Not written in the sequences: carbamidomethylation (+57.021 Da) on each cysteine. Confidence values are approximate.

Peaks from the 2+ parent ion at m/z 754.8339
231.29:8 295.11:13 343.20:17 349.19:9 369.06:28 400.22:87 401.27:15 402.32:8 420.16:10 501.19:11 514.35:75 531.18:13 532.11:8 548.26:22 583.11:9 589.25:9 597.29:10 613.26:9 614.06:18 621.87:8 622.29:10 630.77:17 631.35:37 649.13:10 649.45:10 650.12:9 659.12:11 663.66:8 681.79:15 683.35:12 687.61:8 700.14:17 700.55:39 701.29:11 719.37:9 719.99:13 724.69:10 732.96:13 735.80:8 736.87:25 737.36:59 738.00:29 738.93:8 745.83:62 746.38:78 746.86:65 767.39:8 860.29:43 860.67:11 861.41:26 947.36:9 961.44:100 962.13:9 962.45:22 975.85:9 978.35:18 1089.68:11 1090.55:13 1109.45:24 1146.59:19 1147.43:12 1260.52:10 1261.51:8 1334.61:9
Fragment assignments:
y3 343.20
y4 400.22
y5 514.35
y6 700.55
y7 860.29
y8 961.44
y10 1146.59
y11 1260.52
y11++ 630.77
b4 420.16
b5 548.26
b6 649.45
b9 1109.45
b12 1334.61
y6-NH3 683.35
b5-NH3 531.18
b8-NH3 978.35
parent-H2O++ 745.83
y4 iso1 401.27
y10 iso1 1147.43
y11 iso1 1261.51
Candidates, best first:
1. FTNGQTCWNGPAR (confident, 99%)
Calculated monoisotopic mass: 1507.6626 Da; Precursor error: -6.2 ppm; Share of listed intensity explained: 47%; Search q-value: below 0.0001; From protein: Glucosidase 2 subunit beta (AB1Y20_003050, A0AB34JAX5); Residues: 601-613; Observed mass: 1507.653 Da

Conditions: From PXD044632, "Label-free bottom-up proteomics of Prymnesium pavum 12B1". Sample: Prymnesium parvum. Protease used: trypsin. MS2 spectra: CID, acquired on Orbitrap Fusion. Expect fragment mass errors of up to 0.5 m/z.